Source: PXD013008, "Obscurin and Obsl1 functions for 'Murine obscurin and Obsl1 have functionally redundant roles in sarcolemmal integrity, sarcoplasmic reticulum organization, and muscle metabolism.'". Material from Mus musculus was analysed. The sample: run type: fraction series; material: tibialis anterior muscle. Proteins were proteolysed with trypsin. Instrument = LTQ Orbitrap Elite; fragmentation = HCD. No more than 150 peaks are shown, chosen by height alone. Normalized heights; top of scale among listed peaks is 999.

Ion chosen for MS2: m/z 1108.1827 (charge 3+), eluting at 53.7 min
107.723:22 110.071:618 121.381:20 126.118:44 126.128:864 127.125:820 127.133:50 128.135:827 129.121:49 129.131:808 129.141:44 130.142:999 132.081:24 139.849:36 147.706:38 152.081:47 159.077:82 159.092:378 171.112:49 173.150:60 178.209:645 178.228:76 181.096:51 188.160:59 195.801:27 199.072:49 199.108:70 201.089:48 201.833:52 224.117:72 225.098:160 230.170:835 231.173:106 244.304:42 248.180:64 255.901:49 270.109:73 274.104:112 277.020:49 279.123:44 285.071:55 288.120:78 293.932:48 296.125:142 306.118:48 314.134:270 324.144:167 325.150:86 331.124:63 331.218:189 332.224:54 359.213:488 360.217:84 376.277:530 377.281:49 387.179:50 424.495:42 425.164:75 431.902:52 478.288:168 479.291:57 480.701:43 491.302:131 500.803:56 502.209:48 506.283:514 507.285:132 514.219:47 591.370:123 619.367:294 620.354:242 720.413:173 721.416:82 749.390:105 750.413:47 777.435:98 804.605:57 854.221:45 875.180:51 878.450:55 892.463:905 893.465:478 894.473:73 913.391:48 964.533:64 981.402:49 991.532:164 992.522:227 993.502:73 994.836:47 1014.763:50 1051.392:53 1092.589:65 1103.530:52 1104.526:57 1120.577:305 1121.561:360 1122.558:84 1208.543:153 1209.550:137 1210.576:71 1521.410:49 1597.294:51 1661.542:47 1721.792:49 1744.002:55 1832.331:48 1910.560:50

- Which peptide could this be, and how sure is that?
  1) [TMT6plex]-EFITGDVEPTDAESAWHSENEEEDK[TMT6plex] 99%

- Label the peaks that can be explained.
  376.277 (y1), 491.302 (y2), 749.390 (y4), 1208.543 (y8), 359.213 (b1), 506.283 (b2), 619.367 (b3), 720.413 (b4), 777.435 (b5), 892.463 (b6), 991.532 (b7), 1120.577 (b8), 331.218 (a1), 478.288 (a2), 591.370 (a3), 159.077 (internal TG), 171.112 (internal PT-CO), 181.096 (internal PT-H2O), 199.108 (internal PT), 201.089 (internal AE), 225.098 (internal HS), 270.109 (internal TDA-H2O), 274.104 (internal TGD), 288.120 (internal TDA), 296.125 (internal PTD-H2O), 314.134 (internal PTD), 324.144 (internal WH), 331.124 (internal SEN), 514.219 (internal PTDAE), 110.071 (Imm-H), 159.092 (Imm-W), 230.170 (intact tag), 126.118 (reporter ion), 126.128 (reporter ion), 127.125 (reporter ion), 127.133 (reporter ion), 128.135 (reporter ion), 129.131 (reporter ion), 129.141 (reporter ion), 130.142 (reporter ion), 231.173 (intact tag iso1), 332.224 (a1 iso1), 360.217 (b1 iso1), 377.281 (y1 iso1), 479.291 (a2 iso1), 507.285 (b2 iso1), 721.416 (b4 iso1), 893.465 (b6 iso1), 894.473 (b6 iso2), 1209.550 (y8 iso1)

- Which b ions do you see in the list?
  b1, b2, b3, b4, b5, b6, b7 and b8.